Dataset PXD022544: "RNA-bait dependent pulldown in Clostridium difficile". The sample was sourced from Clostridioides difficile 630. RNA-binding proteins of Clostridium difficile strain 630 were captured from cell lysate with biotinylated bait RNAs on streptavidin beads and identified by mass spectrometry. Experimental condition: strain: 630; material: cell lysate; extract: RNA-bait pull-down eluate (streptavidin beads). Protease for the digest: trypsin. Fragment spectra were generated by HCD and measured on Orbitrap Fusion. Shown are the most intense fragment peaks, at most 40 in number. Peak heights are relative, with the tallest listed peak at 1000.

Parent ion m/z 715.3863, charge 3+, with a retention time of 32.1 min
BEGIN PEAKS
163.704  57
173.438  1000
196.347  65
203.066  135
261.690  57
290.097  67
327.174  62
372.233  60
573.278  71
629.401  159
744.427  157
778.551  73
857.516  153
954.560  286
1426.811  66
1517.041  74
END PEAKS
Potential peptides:
- SDSSTKIDKDLPLDILVER [highly likely, 90%]
Modified residues: none
Molecular formula: C92H158N24O34
Theoretical neutral mass: 2143.1372 Da
Error: -0.1 ppm
Bond coverage: 6 of 18
From protein: Methionine synthase (CD630_35960, Q181J6)
Protein positions: 580-598
Species: Clostridioides difficile
Observed mass: 2143.137 Da
Stretches of unproven order: S1-D2, S4-L11, I15-R19
Explained peaks: 629.401 = y5; 744.427 = y6; 857.516 = y7; 954.560 = y8; 203.066 = b2; 290.097 = b3